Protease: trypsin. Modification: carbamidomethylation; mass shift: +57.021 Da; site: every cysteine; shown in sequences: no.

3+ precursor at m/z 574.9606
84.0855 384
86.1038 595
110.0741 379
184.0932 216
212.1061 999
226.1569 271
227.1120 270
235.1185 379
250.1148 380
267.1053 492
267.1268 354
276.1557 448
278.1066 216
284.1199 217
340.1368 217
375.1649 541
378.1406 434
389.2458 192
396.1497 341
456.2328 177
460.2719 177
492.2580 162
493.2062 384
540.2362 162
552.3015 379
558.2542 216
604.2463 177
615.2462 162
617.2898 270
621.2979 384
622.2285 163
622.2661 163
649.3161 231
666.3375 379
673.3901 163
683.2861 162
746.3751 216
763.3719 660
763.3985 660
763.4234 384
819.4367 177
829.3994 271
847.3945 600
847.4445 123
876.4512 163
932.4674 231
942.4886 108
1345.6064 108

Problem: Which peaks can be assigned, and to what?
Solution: 276.1557 = y2, 389.2458 = y3, 552.3015 = y4, 666.3375 = y5, 763.3985 = y6, 226.1569 = b2, 492.2580 = b4, 621.2979 = b5, 847.3945 = b7, 649.3161 = y5-NH3, 746.3751 = y6-NH3, 375.1649 = int(PNY), 378.1406 = int(HEE-H2O), 396.1497 = int(HEE), 493.2062 = int(PHEE), 617.2898 = int(PNYLE), 110.0741 = imm(H)

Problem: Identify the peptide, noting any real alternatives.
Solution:
#1 KPHEEPEIPNYLEK: 99%

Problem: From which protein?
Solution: Methionine aminopeptidase (map, P56102, Helicobacter pylori), residues 174 to 187.

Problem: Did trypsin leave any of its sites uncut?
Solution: No missed cleavages.